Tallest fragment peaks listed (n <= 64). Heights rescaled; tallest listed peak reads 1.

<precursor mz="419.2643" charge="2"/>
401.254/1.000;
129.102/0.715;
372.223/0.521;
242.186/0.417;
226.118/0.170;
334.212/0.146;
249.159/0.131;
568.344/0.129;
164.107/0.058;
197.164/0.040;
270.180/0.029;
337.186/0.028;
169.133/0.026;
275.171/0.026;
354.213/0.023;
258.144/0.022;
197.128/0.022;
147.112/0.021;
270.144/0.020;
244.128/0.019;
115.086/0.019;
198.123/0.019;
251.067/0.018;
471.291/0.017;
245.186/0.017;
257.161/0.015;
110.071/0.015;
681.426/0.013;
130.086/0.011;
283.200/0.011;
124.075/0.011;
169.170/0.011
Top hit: (+57.02)-VLPVPQK
Match probability: 90%
Mods: carbamidomethylation on the N-terminus
Backbone bonds with an ion: 6 of 6
From protein: Beta-casein (CSN2, P02666)
Precursor neutral mass: 836.514 Da
Peak identities:
147.112,y(1)
275.171,y(2)
372.223,y(3)
471.291,y(4)
568.344,y(5)
681.426,y(6)
270.180,b(2)
130.086,y(1)-NH3
257.161,y(2)-H2O
258.144,y(2)-NH3
354.213,y(3)-H2O
129.102,a(1)
242.186,a(2)
169.133,int(PV-CO)
197.128,int(PV)
198.123,int(PQ-CO)
226.118,int(PQ)

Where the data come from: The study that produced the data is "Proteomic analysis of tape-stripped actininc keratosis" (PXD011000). Source species: Homo sapiens. Experimental condition: material: skin stratum corneum (tape strip); clinical group: normal skin. Peptides were produced with trypsin as the protease. MS2 spectra: HCD, acquired on Q Exactive.